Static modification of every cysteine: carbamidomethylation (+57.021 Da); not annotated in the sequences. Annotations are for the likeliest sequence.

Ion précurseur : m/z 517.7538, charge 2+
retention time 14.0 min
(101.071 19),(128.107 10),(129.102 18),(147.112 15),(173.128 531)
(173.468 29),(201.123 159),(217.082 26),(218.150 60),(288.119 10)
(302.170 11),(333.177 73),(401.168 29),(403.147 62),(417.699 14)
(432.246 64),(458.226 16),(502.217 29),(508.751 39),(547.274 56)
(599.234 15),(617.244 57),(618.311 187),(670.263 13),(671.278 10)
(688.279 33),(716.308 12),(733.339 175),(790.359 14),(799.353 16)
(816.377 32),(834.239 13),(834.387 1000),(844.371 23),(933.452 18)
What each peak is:
147.112 → y1 +K
218.150 → y2 +A
333.177 → y3 +D
432.246 → y4 +V
547.274 → y5 +D
618.311 → y6 +A
733.339 → y7 +D
834.387 → y8 +T
417.699 → y8(2+)
933.452 → y9 +V
201.123 → b2 +TV
302.170 → b3 +T
129.102 → y1-H2O
716.308 → y7-NH3
816.377 → y8-H2O
458.226 → y9-H2O(2+)
799.353 → b8-H2O
173.128 → a2
508.751 → p-H2O(2+)
217.082 → internal TD
288.119 → internal TDA
401.168 → internal DADV
403.147 → internal TDAD
Putative peptide: TVTDADVDAK (0.99)
Modified residues: none | Monoisotopic mass: 1033.4928 Da | Mass error: +0.3 ppm | Backbone bonds with an ion: 9 of 9 | Source protein: Serpine1 like protein (oga1, B6K6P6) | Protein positions: 179-188 | Measured neutral mass: 1033.493 Da | Order not fixed by the main ion series: none

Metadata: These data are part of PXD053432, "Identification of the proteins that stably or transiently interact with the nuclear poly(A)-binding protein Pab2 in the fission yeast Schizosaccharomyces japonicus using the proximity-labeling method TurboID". The material is from Schizosaccharomyces japonicus. Experimental condition: material: vegetative cells; genotype: Pab2-TurboID fusion; treatment: bait: Pab2-TurboID proximity labeling; extract: streptavidin enrichment of biotinylated proteins. Proteolytic enzyme: trypsin. MS/MS on Orbitrap Fusion, fragmentation by HCD.